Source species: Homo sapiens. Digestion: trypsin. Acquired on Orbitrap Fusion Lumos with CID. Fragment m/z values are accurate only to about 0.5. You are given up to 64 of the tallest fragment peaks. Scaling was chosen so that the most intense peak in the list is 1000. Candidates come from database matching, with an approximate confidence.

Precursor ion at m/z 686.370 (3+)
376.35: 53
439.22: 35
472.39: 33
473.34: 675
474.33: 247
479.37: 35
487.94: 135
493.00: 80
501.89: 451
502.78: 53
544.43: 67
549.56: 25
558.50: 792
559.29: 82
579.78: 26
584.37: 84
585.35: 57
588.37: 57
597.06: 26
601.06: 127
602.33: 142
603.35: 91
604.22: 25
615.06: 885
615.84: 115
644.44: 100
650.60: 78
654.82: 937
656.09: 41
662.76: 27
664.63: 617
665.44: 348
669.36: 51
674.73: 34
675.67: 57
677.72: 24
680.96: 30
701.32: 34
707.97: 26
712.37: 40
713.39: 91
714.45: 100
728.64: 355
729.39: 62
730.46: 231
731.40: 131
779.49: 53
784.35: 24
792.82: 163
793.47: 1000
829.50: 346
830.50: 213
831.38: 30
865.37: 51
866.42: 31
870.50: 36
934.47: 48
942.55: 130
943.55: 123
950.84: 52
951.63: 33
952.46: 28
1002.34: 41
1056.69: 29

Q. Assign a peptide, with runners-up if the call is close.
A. (+229.16)-MNEC(+57.02)THLIVQEPK(+229.16) (almost certain)

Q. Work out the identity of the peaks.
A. 376.35 y1; 473.34 y2; 474.33 y2 isotope; 501.89 b6^2+; 558.50 b7^2+; 584.37 y3-H2O; 597.06 y8^2+; 602.33 y3; 615.06 b8^2+; 664.63 b9^2+; 712.37 y4-H2O; 713.39 y4-NH3; 728.64 b10^2+; 730.46 y4; 731.40 y4 isotope; 792.82 b11^2+; 829.50 y5; 830.50 y5 isotope; 865.37 b5; 866.42 b5 isotope; 942.55 y6; 1002.34 b6

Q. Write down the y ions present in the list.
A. y1, y2, y3, y4, y5, y6 and y8.

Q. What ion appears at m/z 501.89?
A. At m/z 501.89 the ion is b6^2+, which denotes the first 6 residues (MNECTH), charge 2+.

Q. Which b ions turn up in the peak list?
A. b5, b6, b7, b8, b9, b10 and b11.

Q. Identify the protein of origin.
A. DNA topoisomerase 2-binding protein 1 (TOPBP1, Q92547), residues 235 to 247.